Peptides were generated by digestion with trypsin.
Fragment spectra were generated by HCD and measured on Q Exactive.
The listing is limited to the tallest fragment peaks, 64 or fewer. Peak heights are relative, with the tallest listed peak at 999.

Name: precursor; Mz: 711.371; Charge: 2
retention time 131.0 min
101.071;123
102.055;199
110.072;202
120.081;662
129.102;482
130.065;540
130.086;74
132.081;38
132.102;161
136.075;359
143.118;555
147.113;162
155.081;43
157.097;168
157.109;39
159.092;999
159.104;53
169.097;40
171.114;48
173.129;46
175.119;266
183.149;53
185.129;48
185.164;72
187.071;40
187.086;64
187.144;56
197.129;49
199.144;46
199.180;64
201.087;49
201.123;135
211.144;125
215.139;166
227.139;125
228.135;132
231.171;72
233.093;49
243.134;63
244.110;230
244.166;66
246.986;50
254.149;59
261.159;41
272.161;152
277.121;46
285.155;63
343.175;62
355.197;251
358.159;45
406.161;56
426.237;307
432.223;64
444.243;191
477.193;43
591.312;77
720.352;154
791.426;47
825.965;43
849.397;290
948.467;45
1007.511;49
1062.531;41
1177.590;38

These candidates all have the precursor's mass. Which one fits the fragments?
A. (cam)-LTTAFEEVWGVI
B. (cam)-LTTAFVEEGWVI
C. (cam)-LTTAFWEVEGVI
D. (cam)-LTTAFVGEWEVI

Best fit: A
Matched b and y ions: 9 for A, 7 for B, 6 for C and 7 for D.

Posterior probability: 90%
Assignments:
102.055  immonium E
120.081  immonium F
129.102  int. GV-CO
132.102  y1
143.118  a1
157.097  int. GV
159.092  immonium W
171.114  b1
231.171  y2
244.110  int. WG
244.166  a2
254.149  b2-H2O
272.161  b2
343.175  int. VWG
355.197  b3-H2O
358.159  int. EEV
406.161  int. FEE
426.237  b4-H2O
444.243  b4
591.312  b5
720.352  b6
849.397  b7
948.467  b8